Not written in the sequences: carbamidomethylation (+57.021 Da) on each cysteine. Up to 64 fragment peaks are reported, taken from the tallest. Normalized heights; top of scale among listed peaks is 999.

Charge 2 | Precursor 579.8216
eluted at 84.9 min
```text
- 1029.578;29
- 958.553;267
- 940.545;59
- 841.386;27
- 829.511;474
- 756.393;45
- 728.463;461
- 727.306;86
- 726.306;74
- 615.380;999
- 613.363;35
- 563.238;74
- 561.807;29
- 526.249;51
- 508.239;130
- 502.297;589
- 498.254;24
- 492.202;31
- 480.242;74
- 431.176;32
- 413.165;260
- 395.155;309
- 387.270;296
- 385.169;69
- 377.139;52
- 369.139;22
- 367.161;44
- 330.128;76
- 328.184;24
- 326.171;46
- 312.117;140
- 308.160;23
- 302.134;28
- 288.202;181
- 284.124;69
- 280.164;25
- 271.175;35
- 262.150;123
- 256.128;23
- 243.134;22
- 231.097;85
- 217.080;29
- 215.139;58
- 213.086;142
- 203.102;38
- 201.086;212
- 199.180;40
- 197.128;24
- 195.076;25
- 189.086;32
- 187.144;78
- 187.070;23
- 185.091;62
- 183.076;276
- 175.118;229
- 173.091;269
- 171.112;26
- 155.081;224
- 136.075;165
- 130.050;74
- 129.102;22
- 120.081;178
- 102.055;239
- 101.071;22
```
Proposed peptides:
* EAETLLDVLR | very high, 99%
Modified residues: none
Mass error: -0.5 ppm
Share of listed intensity explained: 70%
Stretches of unproven order: E1-A2
Labelled peaks: 615.380 = y5, 502.297 = y4, 829.511 = y7, 728.463 = y6, 387.270 = y3, 183.076 = b2-H2O, 173.091 = a2, 958.553 = y8, 413.165 = b4-H2O, 102.055 = a1, 175.118 = y1, 201.086 = b2, 288.202 = y2, 213.086 = int(ET-H2O), 312.117 = b3-H2O, 231.097 = int(ET), 187.144 = int(TL-CO), 330.128 = b3, 940.545 = y8-H2O, 215.139 = int(TL), 526.249 = b5-H2O, 203.102 = int(ET-CO), 271.175 = y2-NH3, 431.176 = b4, 302.134 = a3, 328.184 = int(LDV), 197.128 = int(TL-H2O)

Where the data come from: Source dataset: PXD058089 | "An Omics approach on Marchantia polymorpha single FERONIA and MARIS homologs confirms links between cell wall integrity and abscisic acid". The biological source of the sample is Marchantia polymorpha. Experimental condition: run type: fraction series; material: thallus with rhizoids; pooled conditions: Tak-1, Tak-2, Mpfer-1, Mpmri-1; extract: strong cation exchange fractionation; fraction: SCX fraction 6. Enzyme: trypsin. Acquisition details: instrument Q Exactive Plus, fragmentation HCD.